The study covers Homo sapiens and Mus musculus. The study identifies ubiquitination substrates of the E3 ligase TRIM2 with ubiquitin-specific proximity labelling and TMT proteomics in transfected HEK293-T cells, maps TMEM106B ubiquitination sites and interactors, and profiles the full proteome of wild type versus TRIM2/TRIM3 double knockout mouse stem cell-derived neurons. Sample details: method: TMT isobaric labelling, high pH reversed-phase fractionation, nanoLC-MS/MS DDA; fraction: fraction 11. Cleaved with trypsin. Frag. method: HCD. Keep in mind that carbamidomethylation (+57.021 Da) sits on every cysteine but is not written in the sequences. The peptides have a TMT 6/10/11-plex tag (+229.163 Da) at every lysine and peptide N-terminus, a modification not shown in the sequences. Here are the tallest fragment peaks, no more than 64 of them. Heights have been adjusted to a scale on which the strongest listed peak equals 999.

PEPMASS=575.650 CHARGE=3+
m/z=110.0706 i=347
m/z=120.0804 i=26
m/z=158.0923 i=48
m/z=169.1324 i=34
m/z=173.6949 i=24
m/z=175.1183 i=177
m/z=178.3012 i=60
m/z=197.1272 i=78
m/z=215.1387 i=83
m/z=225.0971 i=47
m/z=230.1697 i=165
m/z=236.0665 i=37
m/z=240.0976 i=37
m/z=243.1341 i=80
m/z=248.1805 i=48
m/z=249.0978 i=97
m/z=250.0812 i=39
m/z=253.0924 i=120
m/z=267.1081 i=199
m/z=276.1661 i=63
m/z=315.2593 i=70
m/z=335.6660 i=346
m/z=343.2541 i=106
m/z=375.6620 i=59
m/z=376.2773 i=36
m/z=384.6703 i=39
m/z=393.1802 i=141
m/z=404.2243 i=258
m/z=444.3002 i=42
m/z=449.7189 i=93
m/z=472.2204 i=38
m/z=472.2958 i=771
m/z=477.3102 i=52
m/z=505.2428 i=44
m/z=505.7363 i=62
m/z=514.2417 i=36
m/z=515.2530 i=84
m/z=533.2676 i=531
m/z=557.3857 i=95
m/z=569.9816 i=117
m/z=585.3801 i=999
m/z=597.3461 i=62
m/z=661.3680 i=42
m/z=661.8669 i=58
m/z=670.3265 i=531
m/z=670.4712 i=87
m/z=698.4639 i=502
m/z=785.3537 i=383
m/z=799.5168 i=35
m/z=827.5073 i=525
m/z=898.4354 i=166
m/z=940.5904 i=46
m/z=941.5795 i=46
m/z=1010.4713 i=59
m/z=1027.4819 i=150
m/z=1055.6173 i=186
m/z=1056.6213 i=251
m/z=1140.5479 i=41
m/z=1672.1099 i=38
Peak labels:
585.38: b3
472.30: b2
533.27: y4
670.33: y5
827.51: b5
698.46: b4
785.35: y6
110.07: Imm-H
335.67: y5^2
404.22: y3
267.11: internal HE
1055.62: b7
175.12: y1
898.44: y7
230.17: intact tag
1027.48: y8
393.18: y6^2
253.09: internal DH
343.25: b1
249.10: internal HE-18
557.39: a3
449.72: y7^2
670.47: a4
515.25: y4-18
215.14: internal EL-28
243.13: internal EL
315.26: a1
276.17: y2
661.87: b9^2 iso1
158.09: y1-17
225.10: internal DH-28
940.59: b6
505.24: y8-18^2
444.30: a2
661.37: b9^2
384.67: y6-17^2
514.24: y8^2
799.52: a5
Possible peptides:
1. LELLELDHEQTR 0.99
Modified residues: only the fixed ones
Explained intensity: 86%
Bond coverage: 11 of 11
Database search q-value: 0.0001
Precursor neutral mass: 1723.928 Da